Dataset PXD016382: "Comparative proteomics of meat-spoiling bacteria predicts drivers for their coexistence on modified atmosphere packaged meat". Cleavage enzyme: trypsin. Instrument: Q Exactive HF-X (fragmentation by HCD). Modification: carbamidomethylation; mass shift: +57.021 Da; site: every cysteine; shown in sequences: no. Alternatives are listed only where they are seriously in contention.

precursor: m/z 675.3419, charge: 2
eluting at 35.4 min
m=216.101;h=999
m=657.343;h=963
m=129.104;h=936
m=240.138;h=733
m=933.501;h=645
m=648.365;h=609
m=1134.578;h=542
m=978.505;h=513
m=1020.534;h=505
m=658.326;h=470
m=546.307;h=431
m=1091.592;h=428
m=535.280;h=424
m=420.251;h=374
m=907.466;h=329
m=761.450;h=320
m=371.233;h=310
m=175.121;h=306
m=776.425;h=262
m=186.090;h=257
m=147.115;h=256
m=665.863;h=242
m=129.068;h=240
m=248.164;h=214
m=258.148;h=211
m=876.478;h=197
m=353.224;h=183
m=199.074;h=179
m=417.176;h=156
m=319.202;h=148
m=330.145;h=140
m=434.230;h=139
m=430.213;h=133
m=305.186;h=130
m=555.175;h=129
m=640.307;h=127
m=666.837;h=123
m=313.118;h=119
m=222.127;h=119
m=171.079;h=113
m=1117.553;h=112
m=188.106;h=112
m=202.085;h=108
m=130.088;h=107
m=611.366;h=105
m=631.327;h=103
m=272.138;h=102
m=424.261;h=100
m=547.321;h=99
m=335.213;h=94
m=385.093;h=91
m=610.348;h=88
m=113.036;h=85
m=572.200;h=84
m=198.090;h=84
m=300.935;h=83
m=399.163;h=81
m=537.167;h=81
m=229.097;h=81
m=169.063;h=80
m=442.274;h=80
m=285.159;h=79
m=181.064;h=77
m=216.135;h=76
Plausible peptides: {"TNNSGDIIDTATK": "very strong, 99%"}
Bonds covered: 11 of 12
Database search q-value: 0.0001
Protein: Penicillin-binding protein (CKN69_12300, A0A7Z8CXM4)
Position in protein: 282-294
Organism: Carnobacterium divergens
Residues the ladder does not order: T1-N2
Annotation: y1-H2O 129.104; y1-NH3 130.088; y1 147.115; a2 188.106; b2-H2O 198.090; b2-NH3 199.074; NS internal 202.085; b2 216.101; NN internal 229.097; y2 248.164; b3-NH3 313.118; y3 319.202; b3 330.145; b4-H2O 399.163; b4 417.176; y4 420.251; y5 535.280; b6-NH3 572.200; y6 648.365; y7 761.450; y8 876.478; y9 933.501; y10 1020.534; y11-NH3 1117.553; y11 1134.578